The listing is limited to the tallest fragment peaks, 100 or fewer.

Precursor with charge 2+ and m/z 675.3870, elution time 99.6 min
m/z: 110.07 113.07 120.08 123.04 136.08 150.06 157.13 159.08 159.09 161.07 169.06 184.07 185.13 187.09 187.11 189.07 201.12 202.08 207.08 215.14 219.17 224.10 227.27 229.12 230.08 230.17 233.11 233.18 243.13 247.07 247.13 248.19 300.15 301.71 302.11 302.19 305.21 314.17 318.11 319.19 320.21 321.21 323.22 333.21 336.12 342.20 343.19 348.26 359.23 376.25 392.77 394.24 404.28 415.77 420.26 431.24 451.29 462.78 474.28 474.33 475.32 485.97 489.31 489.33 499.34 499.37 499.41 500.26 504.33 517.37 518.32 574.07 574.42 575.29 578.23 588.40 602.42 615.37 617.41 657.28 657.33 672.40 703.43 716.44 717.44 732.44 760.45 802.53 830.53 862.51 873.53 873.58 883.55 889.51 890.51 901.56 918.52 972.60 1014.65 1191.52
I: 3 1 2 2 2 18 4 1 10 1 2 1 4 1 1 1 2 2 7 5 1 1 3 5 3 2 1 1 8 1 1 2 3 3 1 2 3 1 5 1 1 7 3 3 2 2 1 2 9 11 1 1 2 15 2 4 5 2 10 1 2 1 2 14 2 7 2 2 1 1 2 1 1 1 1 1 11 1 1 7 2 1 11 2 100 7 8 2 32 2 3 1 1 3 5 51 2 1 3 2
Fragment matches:
150.06: y1
207.08: y2
336.12: y3
376.25: b1
489.33: b2
602.42: b3
717.44: b4
830.53: b5
901.56: b6
1014.65: b7
189.07: y2-H2O
318.11: y3-H2O
883.55: b6-H2O
348.26: a1
574.42: a3
802.53: a5
157.13: internal LA-CO
185.13: internal LA
201.12: internal LD-CO
215.14: internal LE-CO
229.12: internal LD
243.13: internal LE
300.15: internal DLA
314.17: internal ALE
342.20: internal LLD
305.21: tag ion
Proposed peptide: (tmtpro)-ALLDLALEGM [0.99]
Elemental formula: C54[13C]7H105N11[15N]2O18S | Theoretical neutral mass: 1348.7597 Da | Explained intensity: 59% | Backbone bonds with an ion: 9 of 9 | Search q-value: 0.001 | Cleavage: one end was not made by the enzyme | Order not fixed by the main ion series: none

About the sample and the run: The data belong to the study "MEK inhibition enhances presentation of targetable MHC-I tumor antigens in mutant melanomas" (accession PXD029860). The specimen is from Homo sapiens. Proteolysis was carried out with trypsin. Instrument: Orbitrap Exploris 480, HCD.